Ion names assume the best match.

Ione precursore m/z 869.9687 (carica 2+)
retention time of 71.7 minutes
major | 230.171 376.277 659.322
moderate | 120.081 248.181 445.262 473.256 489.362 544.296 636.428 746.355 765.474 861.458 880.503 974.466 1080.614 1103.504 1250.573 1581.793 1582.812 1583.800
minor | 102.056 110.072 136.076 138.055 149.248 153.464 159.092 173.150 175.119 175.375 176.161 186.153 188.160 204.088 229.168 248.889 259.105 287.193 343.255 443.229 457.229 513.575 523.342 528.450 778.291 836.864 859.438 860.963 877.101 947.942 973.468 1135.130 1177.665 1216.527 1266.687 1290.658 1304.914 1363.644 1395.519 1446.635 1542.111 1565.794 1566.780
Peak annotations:
- y1, 376.277
- y2, 489.362
- y3, 636.428
- y4, 765.474
- y5, 880.503
- y7, 1080.614
- y9, 1266.687
- b1, 287.193
- b3, 473.256
- b4, 544.296
- b5, 659.322
- b6, 746.355
- b7, 859.438
- b8, 974.466
- b9, 1103.504
- b10, 1250.573
- a3, 445.262
- precursor-H2O²⁺, 860.963
- precursor-NH3²⁺, 861.458
- imm E, 102.056
- imm F, 120.081
- whole tag, 230.171
Best hit: [+229.1629]-GGEADSLDEFLK[+229.1629]
Posterior probability: 0.99
Modifications: a TMT 6/10/11-plex tag on the N-terminus and a TMT 6/10/11-plex tag on K12
Calculated mass: 1737.9191 Da
Error: +2.2 ppm
Share of listed intensity explained: 65%
Cleavages seen: 10 of 11
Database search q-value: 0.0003
Protein match: RAD21 cohesin complex component b (RAD21, I3K7B5)
Location: 409-420
Organism: Oreochromis niloticus
Measured neutral mass: 1737.923 Da
Residues whose order the peaks leave open: G2-E3

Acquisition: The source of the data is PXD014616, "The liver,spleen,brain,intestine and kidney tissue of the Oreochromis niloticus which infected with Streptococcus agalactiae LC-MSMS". Organism: Oreochromis niloticus niloticus. The sample: fraction: 5. Digestion: trypsin. Recorded with HCD fragmentation (instrument: Q Exactive).